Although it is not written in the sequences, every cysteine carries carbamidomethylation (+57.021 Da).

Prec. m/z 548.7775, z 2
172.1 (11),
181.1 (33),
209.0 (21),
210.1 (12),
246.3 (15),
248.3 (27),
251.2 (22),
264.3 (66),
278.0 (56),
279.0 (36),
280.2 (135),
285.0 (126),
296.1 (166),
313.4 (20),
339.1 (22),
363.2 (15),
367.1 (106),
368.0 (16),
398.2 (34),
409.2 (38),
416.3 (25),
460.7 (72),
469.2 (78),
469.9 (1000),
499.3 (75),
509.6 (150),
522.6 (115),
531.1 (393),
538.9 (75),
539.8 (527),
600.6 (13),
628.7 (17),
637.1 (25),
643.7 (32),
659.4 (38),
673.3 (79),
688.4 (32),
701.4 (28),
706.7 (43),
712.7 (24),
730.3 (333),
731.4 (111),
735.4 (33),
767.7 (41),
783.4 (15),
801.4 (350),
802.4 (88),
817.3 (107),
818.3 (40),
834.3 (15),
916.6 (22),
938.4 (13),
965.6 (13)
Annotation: y1 +R[+6.0201] (181.1), y2 +V (280.2), y3 +E (409.2), y5 +TY (673.3), y6 +G (730.3), y7 +A (801.4), y8^2 +H (469.9), b3 +SAH (296.1), b4 +A (367.1), b8 (817.3), y7-H2O (783.4), b3-H2O (278.0), a4 (339.1), precursor-H2O^2 (539.8), b4 13C (368.0), y6 13C (731.4), y7 13C (802.4), b8 13C (818.3)
Leading candidate: SAHAGTYEVR[+6.0201], firm
Modified residues: a heavy SILAC label on R10
Molecular formula: C40[13C]6H71N15O16
Calculated monoisotopic mass: 1095.5405 Da
Protein match: Translocon-associated protein subunit delta (SSR4, P51571)

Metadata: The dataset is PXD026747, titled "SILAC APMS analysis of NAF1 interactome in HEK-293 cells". Sample origin: Homo sapiens. Affinity purification of GFP-tagged H/ACA RNP proteins (NAF1, NHP2, GAR1) from inducible HEK293 cells with SILAC labelling against control cells without the tagged protein. The aim is to map the interactome and the assembly intermediates of box H/ACA RNPs. Recorded for this sample: strain: Flp-In T-REx 293; material: cells; time: 3 h induction. Proteins were subjected to digestion with trypsin. What were the spectra measured on? LTQ Orbitrap Elite. Fragment m/z values are accurate only to about 0.5.